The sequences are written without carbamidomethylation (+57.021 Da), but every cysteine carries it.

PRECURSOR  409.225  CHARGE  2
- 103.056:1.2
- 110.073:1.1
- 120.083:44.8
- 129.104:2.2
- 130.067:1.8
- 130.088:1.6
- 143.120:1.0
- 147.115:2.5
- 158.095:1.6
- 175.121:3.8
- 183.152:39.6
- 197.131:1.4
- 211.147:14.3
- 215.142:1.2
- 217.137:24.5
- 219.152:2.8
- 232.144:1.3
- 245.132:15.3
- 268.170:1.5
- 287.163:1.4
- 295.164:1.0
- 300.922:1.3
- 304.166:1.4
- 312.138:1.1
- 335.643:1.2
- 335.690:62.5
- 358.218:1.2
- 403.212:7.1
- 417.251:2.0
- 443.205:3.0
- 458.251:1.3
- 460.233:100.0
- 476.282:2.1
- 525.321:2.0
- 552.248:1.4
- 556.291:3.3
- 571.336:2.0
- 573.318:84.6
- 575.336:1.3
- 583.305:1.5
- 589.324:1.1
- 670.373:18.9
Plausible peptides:
1. FPLGGNGR [99%]
Elemental formula: C36H56N12O10 | Calculated mass: 816.4242 Da | Bond coverage: 6 of 7 | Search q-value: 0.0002 | Organism: Brochothrix thermosphacta | Order not fixed by the main ion series: G5-N6
Interpreted peaks: y1 = 175.12, y2 = 232.14, y4 = 403.21, y5 = 460.23, y6 = 573.32, y6^2+ = 287.16, y7 = 670.37, y7^2+ = 335.69, b2 = 245.13, b3 = 358.22, y1-NH3 = 158.10, y5-NH3 = 443.21, y6-NH3 = 556.29, a2 = 217.14, int(PL-CO) = 183.15, int(PL) = 211.15, int(PLG) = 268.17, immonium F = 120.08

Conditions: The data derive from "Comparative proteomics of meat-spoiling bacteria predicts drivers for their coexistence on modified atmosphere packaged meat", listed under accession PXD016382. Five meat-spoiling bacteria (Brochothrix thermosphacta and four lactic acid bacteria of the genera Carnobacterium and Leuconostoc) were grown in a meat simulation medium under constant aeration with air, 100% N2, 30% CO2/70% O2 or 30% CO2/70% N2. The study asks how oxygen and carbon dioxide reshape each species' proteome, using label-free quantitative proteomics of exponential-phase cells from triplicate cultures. The peptides result from digestion with trypsin. The instrument in this experiment was Q Exactive HF-X; ions were fragmented by HCD.